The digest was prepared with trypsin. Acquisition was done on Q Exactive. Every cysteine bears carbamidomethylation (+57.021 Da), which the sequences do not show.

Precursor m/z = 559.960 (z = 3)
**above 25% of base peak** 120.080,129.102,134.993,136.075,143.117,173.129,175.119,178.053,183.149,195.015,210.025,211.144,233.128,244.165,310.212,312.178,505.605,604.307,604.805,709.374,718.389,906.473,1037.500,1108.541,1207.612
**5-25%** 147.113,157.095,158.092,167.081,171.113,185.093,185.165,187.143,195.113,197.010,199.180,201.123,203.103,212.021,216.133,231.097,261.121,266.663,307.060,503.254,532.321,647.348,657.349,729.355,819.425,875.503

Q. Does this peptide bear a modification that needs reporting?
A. None to report.

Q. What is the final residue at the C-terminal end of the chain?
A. Arginine, R.

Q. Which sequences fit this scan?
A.
1. YPPIVASMTADSKAAR - 99%

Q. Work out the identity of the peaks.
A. {"136.08": "imm. Y", "233.13": "a2", "1037.50": "y10", "1207.61": "y12", "709.37": "y14^2", "1108.54": "y11", "505.61": "y15^3", "175.12": "y1", "718.39": "y7", "604.81": "y12^2 isotope", "310.21": "int. PIV", "604.31": "y12^2", "819.43": "y8", "532.32": "y5", "647.35": "y6", "261.12": "b2", "158.09": "y1-NH3", "266.66": "y5^2"}